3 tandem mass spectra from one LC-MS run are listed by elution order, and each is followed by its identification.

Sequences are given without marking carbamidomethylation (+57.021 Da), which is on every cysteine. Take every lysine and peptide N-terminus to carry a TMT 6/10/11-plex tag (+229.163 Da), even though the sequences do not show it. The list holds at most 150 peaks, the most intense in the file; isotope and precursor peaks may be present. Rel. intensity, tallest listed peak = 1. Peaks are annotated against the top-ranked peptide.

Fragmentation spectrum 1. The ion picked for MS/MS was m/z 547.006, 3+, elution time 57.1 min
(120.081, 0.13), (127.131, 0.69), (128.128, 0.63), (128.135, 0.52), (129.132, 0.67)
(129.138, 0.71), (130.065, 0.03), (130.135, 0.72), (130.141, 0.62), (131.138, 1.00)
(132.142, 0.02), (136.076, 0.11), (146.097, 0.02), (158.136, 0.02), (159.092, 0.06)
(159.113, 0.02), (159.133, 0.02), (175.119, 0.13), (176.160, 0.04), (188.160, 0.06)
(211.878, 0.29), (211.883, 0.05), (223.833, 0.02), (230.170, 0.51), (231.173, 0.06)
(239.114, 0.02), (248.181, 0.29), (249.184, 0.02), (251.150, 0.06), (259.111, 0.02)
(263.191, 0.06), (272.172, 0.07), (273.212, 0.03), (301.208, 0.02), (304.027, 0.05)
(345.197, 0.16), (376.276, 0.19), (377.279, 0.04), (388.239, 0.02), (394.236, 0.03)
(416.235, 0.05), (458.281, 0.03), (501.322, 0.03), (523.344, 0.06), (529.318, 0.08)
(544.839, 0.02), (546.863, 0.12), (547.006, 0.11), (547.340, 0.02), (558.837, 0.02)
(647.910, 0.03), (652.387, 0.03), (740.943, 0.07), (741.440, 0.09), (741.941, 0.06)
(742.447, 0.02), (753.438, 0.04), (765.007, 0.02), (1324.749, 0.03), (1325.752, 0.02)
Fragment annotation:
ion	m/z
imm. F	120.081
reporter	127.131
reporter	128.128
reporter	128.135
reporter	129.132
reporter	129.138
reporter	130.135
reporter	130.141
reporter	131.138
reporter isotope	132.142
tag ion	230.170
tag ion isotope	231.173
b1	345.197
y1	376.276
y1 isotope	377.279
a2	388.239
b2	416.235
a3	501.322
y2	523.344
b3	529.318
parent^3+	547.006
parent^3+ isotope	547.340
b6^2+	558.837
y7^2+	647.910
y3	652.387
y4	753.438
ID: DALKTEFK
Certainty: confident
Molecular formula: C67[13C]12H130N13[15N]3O20 | Calculated monoisotopic mass: 1637.9961 Da | Protein match: ATP synthase F(1) complex subunit epsilon, mitochondrial (Atp5f1e, P56382)

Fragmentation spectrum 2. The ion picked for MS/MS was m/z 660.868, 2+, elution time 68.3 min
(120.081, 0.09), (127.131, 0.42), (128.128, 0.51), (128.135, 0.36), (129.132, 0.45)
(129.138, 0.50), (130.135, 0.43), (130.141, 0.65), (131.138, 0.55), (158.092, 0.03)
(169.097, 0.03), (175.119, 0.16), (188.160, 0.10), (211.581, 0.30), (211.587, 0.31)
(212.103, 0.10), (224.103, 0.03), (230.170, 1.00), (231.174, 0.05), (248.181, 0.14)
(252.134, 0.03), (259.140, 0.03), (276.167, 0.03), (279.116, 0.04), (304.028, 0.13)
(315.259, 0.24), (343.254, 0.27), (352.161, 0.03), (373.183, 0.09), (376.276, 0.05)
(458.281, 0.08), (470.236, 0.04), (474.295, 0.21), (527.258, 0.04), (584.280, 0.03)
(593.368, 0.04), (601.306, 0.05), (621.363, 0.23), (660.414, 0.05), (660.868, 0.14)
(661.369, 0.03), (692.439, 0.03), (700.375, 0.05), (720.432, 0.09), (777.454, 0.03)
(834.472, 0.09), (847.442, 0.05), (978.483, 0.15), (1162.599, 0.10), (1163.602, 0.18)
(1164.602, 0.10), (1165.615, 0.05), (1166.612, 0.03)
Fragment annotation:
ion	m/z
imm. F	120.081
reporter	127.131
reporter	128.128
reporter	128.135
reporter	129.132
reporter	129.138
reporter	130.135
reporter	130.141
reporter	131.138
y1-17	158.092
y1	175.119
internal-PN	212.103
tag ion	230.170
tag ion isotope	231.174
y2-17	259.140
y2	276.167
internal-MF	279.116
a1	315.259
b1	343.254
y3-17	373.183
y4-17	470.236
b2	474.295
y5-17	527.258
y6-17	584.280
a3	593.368
y6	601.306
b3	621.363
parent^2+	660.868
parent^2+ isotope	661.369
a4	692.439
y7	700.375
b4	720.432
b5	777.454
b6	834.472
y8	847.442
y9	978.483
ID: IMFVGGPNTR
Certainty: confident
Molecular formula: C56[13C]4H98N15[15N]O15S | Calculated monoisotopic mass: 1319.7223 Da | Protein match: 3-hydroxyanthranilate 3,4-dioxygenase (Haao, Q78JT3)

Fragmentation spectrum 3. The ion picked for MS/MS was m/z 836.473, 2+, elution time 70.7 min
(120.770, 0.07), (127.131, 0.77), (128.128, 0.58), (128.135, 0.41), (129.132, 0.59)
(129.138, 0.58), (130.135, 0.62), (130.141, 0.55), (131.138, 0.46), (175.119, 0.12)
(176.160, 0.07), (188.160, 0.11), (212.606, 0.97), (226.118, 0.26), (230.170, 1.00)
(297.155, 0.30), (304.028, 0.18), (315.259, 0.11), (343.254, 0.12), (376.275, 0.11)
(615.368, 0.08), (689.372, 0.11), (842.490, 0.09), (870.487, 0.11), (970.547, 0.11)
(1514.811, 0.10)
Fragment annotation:
ion	m/z
reporter	127.131
reporter	128.128
reporter	128.135
reporter	129.132
reporter	129.138
reporter	130.135
reporter	130.141
reporter	131.138
y1	175.119
tag ion	230.170
a1	315.259
b1	343.254
b4	615.368
y6	689.372
a7	842.490
b7	870.487
y9	970.547
ID: LASNSPALPQAFAR
Certainty: probable
Molecular formula: C72[13C]4H123N20[15N]O21 | Calculated monoisotopic mass: 1670.9307 Da | Protein match: 26S proteasome non-ATPase regulatory subunit 9 (Psmd9, Q3THC1)

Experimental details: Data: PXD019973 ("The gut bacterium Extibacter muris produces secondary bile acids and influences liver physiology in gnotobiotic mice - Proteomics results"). Sample source (organism): Mus musculus. Experimental condition: material: liver. The digesting enzyme was trypsin. Instrument for these spectra: Q Exactive HF.